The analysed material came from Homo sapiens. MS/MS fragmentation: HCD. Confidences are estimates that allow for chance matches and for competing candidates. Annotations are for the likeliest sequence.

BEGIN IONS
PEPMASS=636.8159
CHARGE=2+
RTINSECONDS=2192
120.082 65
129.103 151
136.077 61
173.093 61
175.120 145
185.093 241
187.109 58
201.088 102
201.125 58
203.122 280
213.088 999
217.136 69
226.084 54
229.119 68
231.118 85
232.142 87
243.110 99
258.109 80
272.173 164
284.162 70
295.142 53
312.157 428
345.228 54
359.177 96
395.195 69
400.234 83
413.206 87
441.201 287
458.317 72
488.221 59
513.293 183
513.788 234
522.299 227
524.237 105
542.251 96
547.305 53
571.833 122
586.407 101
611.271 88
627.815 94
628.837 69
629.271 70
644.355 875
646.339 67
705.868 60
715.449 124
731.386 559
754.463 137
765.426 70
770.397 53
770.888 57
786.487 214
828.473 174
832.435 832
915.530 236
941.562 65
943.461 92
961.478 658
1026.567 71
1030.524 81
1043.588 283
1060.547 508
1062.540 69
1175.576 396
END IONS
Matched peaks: y1 +R (175.120) | y2 +P (272.173) | y4 +GA (400.234) | y5 +F (547.305) | y6 +P (644.355) | y7 +S (731.386) | y8 +T (832.435) | y9 +E (961.478) | y10 +V (1060.547) | y11 +D (1175.576) | b2 +PD (213.088) | b3 +V (312.157) | b4 +E (441.201) | b5 +T (542.251) | y9-H2O (943.461) | b5-H2O (524.237) | b6-H2O (611.271) | a2 (185.093) | a3 (284.162) | a4 (413.206) | p-H2O^2 (627.815) | int(VE-CO) (201.125) | int(VE) (229.119) | imm(F) (120.082)
Putative peptide: PDVETSPFGAPR
Match confidence: 99%
Mods: none
Formula: C56H85N15O19
Monoisotopic mass: 1271.6146 Da
Share of listed intensity explained: 62%
Measured neutral mass: 1271.617 Da
Order not fixed by the main ion series: G9-A10